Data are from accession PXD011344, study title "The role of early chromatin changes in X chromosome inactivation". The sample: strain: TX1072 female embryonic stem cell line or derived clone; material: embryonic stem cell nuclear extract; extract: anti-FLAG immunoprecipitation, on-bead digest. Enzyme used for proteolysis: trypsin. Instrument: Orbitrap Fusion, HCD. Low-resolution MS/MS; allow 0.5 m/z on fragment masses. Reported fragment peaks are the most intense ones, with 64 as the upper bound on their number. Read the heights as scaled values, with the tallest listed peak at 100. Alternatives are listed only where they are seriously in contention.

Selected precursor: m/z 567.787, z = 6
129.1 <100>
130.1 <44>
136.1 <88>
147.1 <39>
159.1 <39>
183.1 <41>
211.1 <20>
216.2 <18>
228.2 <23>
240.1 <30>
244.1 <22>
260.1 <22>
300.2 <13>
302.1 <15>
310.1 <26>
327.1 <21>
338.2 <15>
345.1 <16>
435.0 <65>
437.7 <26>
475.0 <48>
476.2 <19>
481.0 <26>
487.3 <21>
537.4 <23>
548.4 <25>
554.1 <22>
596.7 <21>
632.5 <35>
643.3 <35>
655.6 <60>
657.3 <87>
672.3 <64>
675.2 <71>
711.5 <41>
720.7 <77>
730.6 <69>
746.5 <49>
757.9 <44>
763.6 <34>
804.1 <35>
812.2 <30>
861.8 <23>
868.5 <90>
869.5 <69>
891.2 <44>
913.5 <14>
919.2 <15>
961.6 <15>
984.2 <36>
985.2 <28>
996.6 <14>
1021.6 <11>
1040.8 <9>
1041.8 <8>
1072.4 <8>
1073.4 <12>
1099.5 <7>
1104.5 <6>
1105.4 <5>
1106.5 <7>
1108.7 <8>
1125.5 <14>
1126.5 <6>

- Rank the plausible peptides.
  LNEQYEHASIHLWDLLEGKEKPVCGTTYK (99%)

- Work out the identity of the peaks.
  147.1: y1, 310.1: y2, 672.3: y6, 868.5: y8, 996.6: y9, 1125.5: y10, 720.7: y13 2+, 891.2: y16 2+, 984.2: y17 2+, 1040.8: y18 2+, 228.2: b2, 1072.4: b9, 129.1: y1-H2O, 1108.7: y10-NH3, 211.1: b2-NH3, 136.1: Y immonium, 159.1: W immonium, 1126.5: y10 iso1

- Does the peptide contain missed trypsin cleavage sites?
  Missed cleavage count: 1; located after K19.

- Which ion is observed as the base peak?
  The signal at m/z 129.1 corresponds to y1-H2O, namely the last residue (K), charge 1+ after loss of water.